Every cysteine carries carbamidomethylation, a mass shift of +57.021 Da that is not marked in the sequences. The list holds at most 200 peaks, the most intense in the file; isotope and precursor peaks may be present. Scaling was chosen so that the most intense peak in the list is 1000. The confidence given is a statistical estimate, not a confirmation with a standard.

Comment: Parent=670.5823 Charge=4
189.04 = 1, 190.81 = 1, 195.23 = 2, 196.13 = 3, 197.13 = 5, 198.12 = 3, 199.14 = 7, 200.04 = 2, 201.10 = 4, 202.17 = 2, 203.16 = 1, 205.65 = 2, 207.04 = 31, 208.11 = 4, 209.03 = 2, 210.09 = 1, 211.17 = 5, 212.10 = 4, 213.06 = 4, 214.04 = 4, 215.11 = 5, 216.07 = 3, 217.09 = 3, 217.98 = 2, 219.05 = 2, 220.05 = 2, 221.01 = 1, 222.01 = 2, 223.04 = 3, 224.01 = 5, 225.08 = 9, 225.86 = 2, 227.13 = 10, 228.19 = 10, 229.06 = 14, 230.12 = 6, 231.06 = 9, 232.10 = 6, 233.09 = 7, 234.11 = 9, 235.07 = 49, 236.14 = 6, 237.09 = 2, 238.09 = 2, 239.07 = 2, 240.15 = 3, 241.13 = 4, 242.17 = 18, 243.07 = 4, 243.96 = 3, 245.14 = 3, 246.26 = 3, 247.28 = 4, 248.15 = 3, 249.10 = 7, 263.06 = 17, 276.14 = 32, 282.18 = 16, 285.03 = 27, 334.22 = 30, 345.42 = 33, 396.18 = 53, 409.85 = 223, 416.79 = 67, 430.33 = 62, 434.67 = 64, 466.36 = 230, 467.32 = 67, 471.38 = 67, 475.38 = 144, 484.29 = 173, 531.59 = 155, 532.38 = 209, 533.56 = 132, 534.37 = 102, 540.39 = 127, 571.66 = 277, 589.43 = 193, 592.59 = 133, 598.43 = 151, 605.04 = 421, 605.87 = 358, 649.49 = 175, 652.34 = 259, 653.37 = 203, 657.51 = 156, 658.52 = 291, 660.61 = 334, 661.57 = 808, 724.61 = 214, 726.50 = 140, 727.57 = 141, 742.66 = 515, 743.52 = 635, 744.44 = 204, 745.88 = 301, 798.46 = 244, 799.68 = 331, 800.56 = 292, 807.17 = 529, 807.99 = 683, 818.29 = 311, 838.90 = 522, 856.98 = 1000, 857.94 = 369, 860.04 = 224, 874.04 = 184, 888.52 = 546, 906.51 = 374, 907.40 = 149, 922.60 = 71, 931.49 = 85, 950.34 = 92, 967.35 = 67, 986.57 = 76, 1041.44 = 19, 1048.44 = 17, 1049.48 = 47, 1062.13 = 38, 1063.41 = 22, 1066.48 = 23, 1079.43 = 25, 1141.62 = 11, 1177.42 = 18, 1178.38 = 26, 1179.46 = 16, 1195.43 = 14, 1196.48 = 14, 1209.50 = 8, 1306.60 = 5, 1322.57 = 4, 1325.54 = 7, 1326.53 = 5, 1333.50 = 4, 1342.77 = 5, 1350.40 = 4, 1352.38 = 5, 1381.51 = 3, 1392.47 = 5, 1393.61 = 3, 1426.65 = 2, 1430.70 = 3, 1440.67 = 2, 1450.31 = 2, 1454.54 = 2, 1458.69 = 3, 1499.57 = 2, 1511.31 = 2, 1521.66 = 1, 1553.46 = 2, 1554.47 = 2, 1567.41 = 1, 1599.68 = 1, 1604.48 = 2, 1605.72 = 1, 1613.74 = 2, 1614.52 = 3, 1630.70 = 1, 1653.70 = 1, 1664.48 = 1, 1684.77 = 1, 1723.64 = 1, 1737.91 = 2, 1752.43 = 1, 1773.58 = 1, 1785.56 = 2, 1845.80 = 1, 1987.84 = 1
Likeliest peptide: QLK(+8)DNTCVVEFQFMLPTSHPNR(+10), 99%
Modifications: a heavy SILAC label on K3 and a heavy SILAC label on R22
Chemical formula: C104[13C]12H181N27[15N]6O35S2
Share of listed intensity explained: 38%
Bonds covered: 8 of 21
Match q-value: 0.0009
Protein match: Acetyl-CoA carboxylase 1 (ACACA, Q13085)
Residues: 1170-1191
Precursor neutral mass: 2678.300 Da
Order not fixed by the main ion series: Q1-T6, F11-M14, P16-H19, P20-R22
Interpreted peaks: 396.18 (y3), 409.85 (y7^2), 434.67 (b7^2), 466.36 (y8^2), 475.38 (b4-18 or b8-18^2), 484.29 (b8^2), 571.66 (y14^3), 589.43 (b5-18 or b10-18^2), 598.43 (b10^2), 605.04 (y15^3), 652.34 (y16-18^3 or y16-17^3), 742.66 (y12^2), 798.46 (y13-18^2), 807.17 (y13^2), 818.29 (y7), 856.98 (y14^2), 906.51 (y15^2), 922.60 (b15-18^2), 931.49 (y8 or b15^2), 950.34 (b8-17), 967.35 (b8), 986.57 (y16^2), 1049.48 (b9-17), 1066.48 (b9)

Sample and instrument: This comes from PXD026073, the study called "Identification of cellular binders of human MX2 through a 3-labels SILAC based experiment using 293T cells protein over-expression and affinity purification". Taxonomy: Homo sapiens. Sample conditions: strain: 293T; material: cell lysate; extract: streptavidin affinity purification. Protein digestion was performed with trypsin. MS/MS acquired on LTQ Orbitrap Velos. Fragments were measured at unit resolution, so match them within 0.5 m/z.